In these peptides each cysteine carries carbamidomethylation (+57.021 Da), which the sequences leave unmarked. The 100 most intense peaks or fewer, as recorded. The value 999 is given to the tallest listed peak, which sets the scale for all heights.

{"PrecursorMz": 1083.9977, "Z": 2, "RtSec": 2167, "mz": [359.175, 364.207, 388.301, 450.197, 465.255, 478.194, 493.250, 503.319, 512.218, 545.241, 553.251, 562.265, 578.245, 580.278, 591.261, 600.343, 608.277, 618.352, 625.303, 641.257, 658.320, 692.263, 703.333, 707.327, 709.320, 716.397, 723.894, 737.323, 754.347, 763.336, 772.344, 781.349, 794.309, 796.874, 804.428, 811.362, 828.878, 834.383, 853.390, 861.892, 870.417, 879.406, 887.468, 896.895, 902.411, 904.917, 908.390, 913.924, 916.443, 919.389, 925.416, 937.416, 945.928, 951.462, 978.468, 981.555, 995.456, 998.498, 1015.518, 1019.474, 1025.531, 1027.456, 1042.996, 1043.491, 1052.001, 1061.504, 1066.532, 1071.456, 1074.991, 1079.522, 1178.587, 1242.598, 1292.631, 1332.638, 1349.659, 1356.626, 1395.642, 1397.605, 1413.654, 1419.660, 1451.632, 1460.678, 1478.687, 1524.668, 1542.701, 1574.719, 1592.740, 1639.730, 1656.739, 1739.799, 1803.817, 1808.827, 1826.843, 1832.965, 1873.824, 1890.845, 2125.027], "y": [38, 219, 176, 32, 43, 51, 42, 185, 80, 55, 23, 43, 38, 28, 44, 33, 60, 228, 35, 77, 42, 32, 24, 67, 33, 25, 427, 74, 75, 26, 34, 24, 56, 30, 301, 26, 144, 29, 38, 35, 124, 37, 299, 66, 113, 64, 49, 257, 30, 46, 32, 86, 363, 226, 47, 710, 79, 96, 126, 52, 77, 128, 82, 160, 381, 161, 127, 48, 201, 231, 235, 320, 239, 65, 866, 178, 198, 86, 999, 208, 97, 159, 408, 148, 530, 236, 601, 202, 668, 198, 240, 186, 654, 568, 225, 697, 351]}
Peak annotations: 388.301 is y3, 503.319 is y4, 618.352 is y5, 804.428 is y6, 951.462 is y7, 1079.522 is y8, 1242.598 is y9, 1356.626 is y10, 1413.654 is y11, 707.327 is y11(2+), 1542.701 is y12, 1656.739 is y13, 828.878 is y13(2+), 1803.817 is y14, 902.411 is y14(2+), 1890.845 is y15, 945.928 is y15(2+), 1027.456 is y16(2+), 625.303 is b5, 754.347 is b6, 811.362 is b7, 925.416 is b8, 600.343 is y5-H2O, 887.468 is y7-CH4SO, 1061.504 is y8-H2O, 1178.587 is y9-CH4SO, 1292.631 is y10-CH4SO, 1349.659 is y11-CH4SO, 1395.642 is y11-H2O, 1524.668 is y12-H2O, 763.336 is y12-NH3(2+), 1592.740 is y13-CH4SO, 1639.730 is y13-NH3, 796.874 is y13-CH4SO(2+), 1826.843 is y15-CH4SO, 1873.824 is y15-NH3, 913.924 is y15-CH4SO(2+), 937.416 is y15-NH3(2+), 995.456 is y16-CH4SO(2+), 493.250 is b4-H2O, 608.277 is b5-NH3, 737.323 is b6-NH3, 908.390 is b8-NH3, 1071.456 is b9-NH3, 1052.001 is precursor-CH4SO(2+), 1074.991 is precursor-H2O(2+), 478.194 is int SFNE, 512.218 is int YSFN, 545.241 is int WDDK
Best hit: IYSFNEGNYQM(+15.99)WDDKLK - very high
Mods: oxidation on M11
Precursor mass error: +3.7 ppm
Cleavages seen: 14 of 16
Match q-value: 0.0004

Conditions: The specimen is from Arabidopsis thaliana. Experimental condition: strain: Col-0; time: 2.5 weeks growth; medium: soil, 16 hour photoperiod. The peptides come from proteins digested with trypsin. For these measurements the instrument was Q Exactive.